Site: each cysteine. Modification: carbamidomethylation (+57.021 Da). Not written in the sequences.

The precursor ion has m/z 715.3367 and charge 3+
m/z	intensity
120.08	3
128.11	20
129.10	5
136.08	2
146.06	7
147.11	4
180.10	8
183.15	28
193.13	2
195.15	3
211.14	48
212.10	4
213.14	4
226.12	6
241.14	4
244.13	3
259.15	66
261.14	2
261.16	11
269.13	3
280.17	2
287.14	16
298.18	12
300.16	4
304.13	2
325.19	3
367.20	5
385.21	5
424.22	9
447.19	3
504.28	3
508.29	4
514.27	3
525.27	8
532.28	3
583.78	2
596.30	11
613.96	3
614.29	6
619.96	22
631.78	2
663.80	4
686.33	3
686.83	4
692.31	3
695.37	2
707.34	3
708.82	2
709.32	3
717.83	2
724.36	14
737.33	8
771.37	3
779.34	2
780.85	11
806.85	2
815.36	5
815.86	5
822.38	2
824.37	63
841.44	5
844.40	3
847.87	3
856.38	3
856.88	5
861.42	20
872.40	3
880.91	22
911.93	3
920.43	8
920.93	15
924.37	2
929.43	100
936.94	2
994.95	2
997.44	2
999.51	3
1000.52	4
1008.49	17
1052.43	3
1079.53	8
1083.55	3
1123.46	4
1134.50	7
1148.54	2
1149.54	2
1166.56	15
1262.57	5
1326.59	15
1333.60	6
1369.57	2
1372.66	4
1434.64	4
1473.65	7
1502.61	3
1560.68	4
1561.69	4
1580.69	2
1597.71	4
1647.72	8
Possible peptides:
  [+42.0106]-LMPLSSFCSAFHQATYNK - moderate, 80%
Measured neutral mass: 2142.988 Da
Matched peaks: 147.11 is y1, 261.16 is y2, 424.22 is y3, 525.27 is y4, 596.30 is y5, 724.36 is y6, 861.42 is y7, 1008.49 is y8, 1079.53 is y9, 1166.56 is y10, 583.78 is y10²⁺, 1326.59 is y11, 663.80 is y11²⁺, 1473.65 is y12, 737.33 is y12²⁺, 1560.68 is y13, 780.85 is y13²⁺, 1647.72 is y14, 824.37 is y14²⁺, 880.91 is y15²⁺, 929.43 is y16²⁺, 619.96 is y16³⁺, 994.95 is y17²⁺, 287.14 is b2, 129.10 is y1-H2O, 244.13 is y2-NH3, 707.34 is y6-NH3, 844.40 is y7-NH3, 1148.54 is y10-H2O, 1149.54 is y10-NH3, 815.36 is y14-H2O²⁺, 872.40 is y15-NH3²⁺, 920.43 is y16-H2O²⁺, 920.93 is y16-NH3²⁺, 269.13 is b2-H2O, 128.11 is a1, 259.15 is a2, 183.15 is int. PL-CO, 211.14 is int. PL, 280.17 is int. PLS-H2O, 298.18 is int. PLS, 385.21 is int. PLSS, 532.28 is int. PLSSF, 692.31 is int. PLSSFC, 120.08 is imm(F), 136.08 is imm(Y), 815.86 is y14-H2O²⁺ M+1, 1561.69 is y13 M+1

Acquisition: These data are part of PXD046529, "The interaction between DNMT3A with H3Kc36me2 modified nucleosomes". Sample organism: Homo sapiens. Recorded for this sample: material: recombinant DNMT3A1 (1-427) in complex with H3Kc36me2 nucleosomes; treatment: EDC/sulfo-NHS cross-linking; extract: gel bands above DNMT3A1 1-427, tryptic digest. Digestion was done with trypsin. Instrument: Orbitrap Fusion Lumos.